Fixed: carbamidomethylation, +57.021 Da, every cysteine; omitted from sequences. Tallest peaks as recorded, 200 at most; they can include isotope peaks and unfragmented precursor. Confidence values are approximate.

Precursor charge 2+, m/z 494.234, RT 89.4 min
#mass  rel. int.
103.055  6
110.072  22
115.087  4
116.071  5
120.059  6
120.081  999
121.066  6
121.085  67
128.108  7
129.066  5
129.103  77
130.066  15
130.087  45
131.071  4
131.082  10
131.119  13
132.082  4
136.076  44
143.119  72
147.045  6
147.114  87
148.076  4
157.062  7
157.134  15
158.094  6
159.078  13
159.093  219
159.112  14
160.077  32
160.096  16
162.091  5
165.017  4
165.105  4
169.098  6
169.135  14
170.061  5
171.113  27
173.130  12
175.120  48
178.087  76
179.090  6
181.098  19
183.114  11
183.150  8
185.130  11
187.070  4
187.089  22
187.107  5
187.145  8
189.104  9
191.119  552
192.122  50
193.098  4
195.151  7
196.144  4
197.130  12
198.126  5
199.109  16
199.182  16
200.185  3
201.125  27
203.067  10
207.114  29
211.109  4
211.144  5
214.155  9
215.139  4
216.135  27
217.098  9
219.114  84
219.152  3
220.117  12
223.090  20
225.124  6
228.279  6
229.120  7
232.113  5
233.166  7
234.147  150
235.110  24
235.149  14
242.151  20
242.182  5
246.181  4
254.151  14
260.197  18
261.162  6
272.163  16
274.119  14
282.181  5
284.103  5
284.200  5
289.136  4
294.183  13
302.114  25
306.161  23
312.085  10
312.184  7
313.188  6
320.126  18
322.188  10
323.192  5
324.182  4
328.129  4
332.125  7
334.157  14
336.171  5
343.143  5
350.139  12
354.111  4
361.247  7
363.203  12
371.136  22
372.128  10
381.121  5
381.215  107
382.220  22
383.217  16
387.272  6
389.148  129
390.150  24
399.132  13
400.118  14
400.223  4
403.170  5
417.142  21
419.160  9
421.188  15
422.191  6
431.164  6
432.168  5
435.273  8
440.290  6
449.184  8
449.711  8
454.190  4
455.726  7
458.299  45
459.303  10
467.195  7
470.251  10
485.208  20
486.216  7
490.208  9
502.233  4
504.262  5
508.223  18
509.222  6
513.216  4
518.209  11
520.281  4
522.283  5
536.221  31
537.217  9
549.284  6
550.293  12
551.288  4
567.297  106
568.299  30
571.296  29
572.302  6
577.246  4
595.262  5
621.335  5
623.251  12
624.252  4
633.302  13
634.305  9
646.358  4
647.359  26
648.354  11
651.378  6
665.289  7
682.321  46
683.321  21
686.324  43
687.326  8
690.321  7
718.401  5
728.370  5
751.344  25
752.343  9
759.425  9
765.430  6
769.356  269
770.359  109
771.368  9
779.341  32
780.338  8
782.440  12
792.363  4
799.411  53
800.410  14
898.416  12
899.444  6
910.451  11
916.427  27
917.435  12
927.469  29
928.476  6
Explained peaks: 147.114: y1 +K, 234.147: y2 +S, 381.215: y3 +F, 567.297: y4 +W, 682.321: y5 +D, 769.356: y6 +S, 916.427: y7 +F, 219.114: b2 +AF, 129.103: y1-H2O, 130.087: y1-NH3, 216.135: y2-H2O, 363.203: y3-H2O, 549.284: y4-H2O, 751.344: y6-H2O, 898.416: y7-H2O, 449.711: y7-H2O^2, 191.119: a2, 203.067: internal SD, 207.114: internal FS-CO, 217.098: internal FS-H2O, 235.110: internal FS, 274.119: internal DW-CO, 302.114: internal DW, 306.161: internal WF-CO, 332.125: internal FSD-H2O, 334.157: internal WF, 350.139: internal FSD, 371.136: internal SDW-H2O, 389.148: internal SDW, 421.188: internal WFS, 449.184: internal DWF, 536.221: internal FSDW, 120.081: F immonium, 159.093: W immonium, 121.085: F immonium+i, 160.096: W immonium+i, 192.122: a2+i, 220.117: b2+i, 235.149: y2+i, 382.220: y3+i, 390.150: internal SDW+i, 422.191: internal WFS+i, 568.299: y4+i, 683.321: y5+i, 752.343: y6-H2O+i, 770.359: y6+i, 771.368: y6+2i, 917.435: y7+i
Putative peptide: AFSDWFSK, 99%
Chemical formula: C48H62N10O13
Calculated monoisotopic mass: 986.4498 Da
Matched intensity: 68%
Measured neutral mass: 986.453 Da
Order not fixed by the main ion series: none

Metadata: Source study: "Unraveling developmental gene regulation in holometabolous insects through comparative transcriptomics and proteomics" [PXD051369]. Taxonomy: Bombyx mori. Sample details: material: whole animal; time: egg, freshly laid (white); stage: egg. The enzyme used for digestion was trypsin. Fragmentation: HCD; instrument: Orbitrap Exploris 480.